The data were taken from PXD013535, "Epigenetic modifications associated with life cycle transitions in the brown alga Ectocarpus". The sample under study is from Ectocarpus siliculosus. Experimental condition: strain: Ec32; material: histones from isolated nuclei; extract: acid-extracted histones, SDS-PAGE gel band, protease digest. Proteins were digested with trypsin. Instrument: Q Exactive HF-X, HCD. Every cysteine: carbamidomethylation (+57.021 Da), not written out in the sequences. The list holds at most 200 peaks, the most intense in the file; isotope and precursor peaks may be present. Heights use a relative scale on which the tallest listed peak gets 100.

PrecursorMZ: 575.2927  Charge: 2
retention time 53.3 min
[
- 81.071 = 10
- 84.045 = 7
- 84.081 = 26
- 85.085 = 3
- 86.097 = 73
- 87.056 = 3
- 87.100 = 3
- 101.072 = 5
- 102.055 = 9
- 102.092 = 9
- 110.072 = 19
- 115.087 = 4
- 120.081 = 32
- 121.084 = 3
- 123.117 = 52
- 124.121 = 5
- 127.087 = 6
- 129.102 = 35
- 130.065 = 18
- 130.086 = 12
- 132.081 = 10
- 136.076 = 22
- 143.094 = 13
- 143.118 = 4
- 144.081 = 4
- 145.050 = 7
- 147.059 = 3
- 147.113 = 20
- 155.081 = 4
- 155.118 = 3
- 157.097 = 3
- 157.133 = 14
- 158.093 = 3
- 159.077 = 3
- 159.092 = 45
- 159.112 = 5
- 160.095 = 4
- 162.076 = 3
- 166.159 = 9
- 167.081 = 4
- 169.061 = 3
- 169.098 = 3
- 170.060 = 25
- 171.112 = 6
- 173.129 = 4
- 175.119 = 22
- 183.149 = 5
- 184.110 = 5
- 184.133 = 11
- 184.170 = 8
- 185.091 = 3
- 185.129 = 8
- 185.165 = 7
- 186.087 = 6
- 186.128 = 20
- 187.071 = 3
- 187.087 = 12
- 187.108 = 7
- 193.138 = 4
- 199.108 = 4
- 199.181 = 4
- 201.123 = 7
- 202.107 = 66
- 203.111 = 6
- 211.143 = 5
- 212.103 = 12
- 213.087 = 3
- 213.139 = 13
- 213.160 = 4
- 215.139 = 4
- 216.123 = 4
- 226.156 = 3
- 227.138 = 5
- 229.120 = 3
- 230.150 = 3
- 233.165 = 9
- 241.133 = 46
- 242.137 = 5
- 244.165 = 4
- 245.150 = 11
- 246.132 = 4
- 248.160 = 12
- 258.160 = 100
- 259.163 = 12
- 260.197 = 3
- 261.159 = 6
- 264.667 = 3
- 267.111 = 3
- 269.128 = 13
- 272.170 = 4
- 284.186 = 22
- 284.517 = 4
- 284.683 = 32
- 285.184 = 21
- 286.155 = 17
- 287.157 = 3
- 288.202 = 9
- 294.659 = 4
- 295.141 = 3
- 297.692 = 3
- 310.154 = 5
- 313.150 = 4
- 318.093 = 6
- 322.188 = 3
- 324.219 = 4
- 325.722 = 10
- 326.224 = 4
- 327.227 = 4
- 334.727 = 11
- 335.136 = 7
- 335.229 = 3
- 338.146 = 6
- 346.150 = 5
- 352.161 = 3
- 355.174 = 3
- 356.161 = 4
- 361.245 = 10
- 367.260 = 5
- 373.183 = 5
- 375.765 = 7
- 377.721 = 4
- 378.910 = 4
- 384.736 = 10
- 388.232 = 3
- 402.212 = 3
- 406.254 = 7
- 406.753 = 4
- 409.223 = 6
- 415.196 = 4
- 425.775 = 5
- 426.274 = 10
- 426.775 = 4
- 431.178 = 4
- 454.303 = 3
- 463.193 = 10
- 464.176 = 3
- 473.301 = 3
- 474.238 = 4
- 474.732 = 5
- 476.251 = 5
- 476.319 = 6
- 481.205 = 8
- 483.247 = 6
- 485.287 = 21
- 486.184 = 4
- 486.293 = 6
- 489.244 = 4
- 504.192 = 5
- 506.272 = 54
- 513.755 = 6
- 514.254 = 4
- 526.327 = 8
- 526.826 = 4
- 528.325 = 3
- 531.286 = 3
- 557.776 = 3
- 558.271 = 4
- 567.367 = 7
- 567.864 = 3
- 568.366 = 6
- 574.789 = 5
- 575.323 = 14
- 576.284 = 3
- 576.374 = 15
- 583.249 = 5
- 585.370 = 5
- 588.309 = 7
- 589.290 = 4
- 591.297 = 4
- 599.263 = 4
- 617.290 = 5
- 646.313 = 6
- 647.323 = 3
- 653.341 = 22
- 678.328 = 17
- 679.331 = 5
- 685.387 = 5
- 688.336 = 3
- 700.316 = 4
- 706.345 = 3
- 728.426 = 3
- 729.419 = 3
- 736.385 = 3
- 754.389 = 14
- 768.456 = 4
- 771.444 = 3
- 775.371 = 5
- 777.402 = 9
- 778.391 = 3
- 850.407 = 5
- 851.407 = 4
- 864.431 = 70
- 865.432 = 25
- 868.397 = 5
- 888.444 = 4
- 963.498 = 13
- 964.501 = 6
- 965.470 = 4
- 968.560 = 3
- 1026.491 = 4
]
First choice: WVSVSDDLTK, high, 99%
Formula: C51H80N12O18; Mass error: -0.4 ppm; Intensity explained: 29%; Cleavages seen: 8 of 9; From protein: Ankyrin repeat domain protein (Esi_0169_0059, D7FMG7); Protein positions: 386-395; Protein's organism: Ectocarpus siliculosus; Neutral mass: 1148.571 Da; Stretches of unproven order: none
What each peak is:
a2 258.160
imm. L/I 86.097
y8 864.431
imm. W 159.092
y1-H2O 129.102
imm. K-NH3 84.081
y8 isotope 865.432
y1 147.113
b2 286.155
y6 678.328
y9 963.498
y1-NH3 130.086
a2 isotope 259.163
y2 248.160
y3 361.245
y7 777.402
internal-SDD 318.093
y9 isotope 964.501
y6 isotope 679.331
b3 373.183
imm. W isotope 160.095
y5 591.297
internal-SDDL 431.178
imm. L/I isotope 87.100
y2-H2O 230.150
b3-H2O 355.174
b2 isotope 287.157
imm. K-NH3 isotope 85.085